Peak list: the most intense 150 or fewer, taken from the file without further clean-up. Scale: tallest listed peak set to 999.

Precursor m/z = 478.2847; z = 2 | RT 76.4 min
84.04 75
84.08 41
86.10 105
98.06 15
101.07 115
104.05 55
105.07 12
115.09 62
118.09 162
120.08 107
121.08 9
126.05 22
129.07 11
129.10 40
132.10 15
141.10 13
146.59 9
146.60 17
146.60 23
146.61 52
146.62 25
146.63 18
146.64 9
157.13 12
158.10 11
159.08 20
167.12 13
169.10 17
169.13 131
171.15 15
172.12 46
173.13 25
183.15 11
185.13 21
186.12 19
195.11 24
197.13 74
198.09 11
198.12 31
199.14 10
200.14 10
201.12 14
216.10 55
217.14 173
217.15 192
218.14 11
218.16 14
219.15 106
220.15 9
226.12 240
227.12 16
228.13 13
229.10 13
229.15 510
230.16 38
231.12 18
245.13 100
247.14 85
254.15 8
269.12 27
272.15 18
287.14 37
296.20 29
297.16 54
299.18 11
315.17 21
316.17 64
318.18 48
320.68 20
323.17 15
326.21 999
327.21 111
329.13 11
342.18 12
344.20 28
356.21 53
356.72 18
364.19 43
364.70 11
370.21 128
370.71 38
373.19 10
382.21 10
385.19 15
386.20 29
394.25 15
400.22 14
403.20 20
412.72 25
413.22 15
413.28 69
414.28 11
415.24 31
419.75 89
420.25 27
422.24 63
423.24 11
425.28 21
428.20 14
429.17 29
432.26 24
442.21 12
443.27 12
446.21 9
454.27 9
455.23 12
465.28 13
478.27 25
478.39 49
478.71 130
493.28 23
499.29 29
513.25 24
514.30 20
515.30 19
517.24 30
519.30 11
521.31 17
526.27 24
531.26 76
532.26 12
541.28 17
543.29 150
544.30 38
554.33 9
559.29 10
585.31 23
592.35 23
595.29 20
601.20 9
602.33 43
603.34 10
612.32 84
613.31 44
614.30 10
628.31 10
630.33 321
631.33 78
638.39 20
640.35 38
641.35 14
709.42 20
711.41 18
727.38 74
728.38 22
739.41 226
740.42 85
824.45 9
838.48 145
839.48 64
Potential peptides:
  FVAPQPVVV [high]
Modified residues: none
Chemical formula: C47H74N10O11
Monoisotopic mass: 954.5539 Da
Share of listed intensity explained: 27%
Backbone bonds with an ion: 7 of 8
From protein: Host cell factor 1 (HCFC1, P51610)
Location: 1761-1769
Organism: Homo sapiens
Stretches of unproven order: F1-V2
Interpreted peaks:
118.09,y1+ +V
217.15,y2+ +V
413.28,y4+ +PV
638.39,y6+ +PQ
709.42,y7+ +A
247.14,b2+ +FV
318.18,b3+ +A
415.24,b4+ +P
543.29,b5+ +Q
640.35,b6+ +P
739.41,b7+ +V
838.48,b8+ +V
199.14,y2-H2O+
526.27,b5-NH3+
219.15,a2+
515.30,a5+
296.20,internal-PVV
297.16,internal-APQ
323.17,internal-PQP
422.24,internal-PQPV
521.31,internal-PQPVV
84.04,immonium Q-NH3
101.07,immonium Q
120.08,immonium F
121.08,immonium F 13C
218.16,y2+ 13C
220.15,a2+ 13C
414.28,y4+ 13C
423.24,internal-PQPV 13C
544.30,b5+ 13C
641.35,b6+ 13C
740.42,b7+ 13C
839.48,b8+ 13C

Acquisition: The sample derives from Homo sapiens. Sample conditions: run type: fraction series; strain: SK-N-MC expressing HLA-A*02:01; material: cells; health: Ewing sarcoma; treatment: interferon gamma; dose: 100 IU/mL; time: 24 h; extract: HLA class I peptides (bb7.2 immunoprecipitation); fraction: 10. The experiment did not involve protease digestion of the sample. Fragmentation by HCD; spectra measured on Orbitrap Fusion.